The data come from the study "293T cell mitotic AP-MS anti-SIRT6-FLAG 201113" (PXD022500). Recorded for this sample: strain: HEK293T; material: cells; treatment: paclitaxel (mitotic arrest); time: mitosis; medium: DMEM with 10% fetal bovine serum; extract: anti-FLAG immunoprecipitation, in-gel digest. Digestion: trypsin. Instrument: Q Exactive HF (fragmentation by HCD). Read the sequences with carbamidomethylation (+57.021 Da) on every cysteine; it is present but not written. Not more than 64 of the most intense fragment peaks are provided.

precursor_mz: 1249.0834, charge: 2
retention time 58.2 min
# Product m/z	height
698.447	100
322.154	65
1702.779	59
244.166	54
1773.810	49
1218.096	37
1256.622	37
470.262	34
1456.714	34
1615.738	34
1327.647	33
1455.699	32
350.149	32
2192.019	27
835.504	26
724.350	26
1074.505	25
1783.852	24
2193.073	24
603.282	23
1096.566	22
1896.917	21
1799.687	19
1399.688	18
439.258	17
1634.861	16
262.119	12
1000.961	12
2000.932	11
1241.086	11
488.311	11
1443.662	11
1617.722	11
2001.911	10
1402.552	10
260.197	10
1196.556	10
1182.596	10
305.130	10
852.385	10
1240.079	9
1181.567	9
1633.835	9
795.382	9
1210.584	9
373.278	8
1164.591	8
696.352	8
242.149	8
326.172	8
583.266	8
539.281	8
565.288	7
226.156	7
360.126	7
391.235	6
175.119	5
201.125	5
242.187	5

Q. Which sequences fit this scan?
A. WYFGGLASCGAACCTHPLDLLK (confident)

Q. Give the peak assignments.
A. y(2) (260.20), y(3) (373.28), y(4) (488.31), y(6) (698.45), y(7) (835.50), y(9) (1096.57), y(10) (1256.62), y(11) (1327.65), y(13) (1455.70), y(14) (1615.74), y(15) (1702.78), y(16) (1773.81), y(19) (2000.93), y(19)++ (1000.96), y(20)++ (1074.51), b(2) (350.15), b(6) (724.35), b(7) (795.38), b(16) (1799.69), y(2)-H2O (242.19), a(2) (322.15), a(6) (696.35), precursor-H2O++ (1240.08), internal GLA (242.15), internal FGG (262.12), internal PLD (326.17), internal PLDL (439.26), y(13) iso1 (1456.71)

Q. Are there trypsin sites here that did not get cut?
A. No.

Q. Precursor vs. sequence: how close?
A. The calculated m/z is 1249.0767, so the error is +5.4 ppm.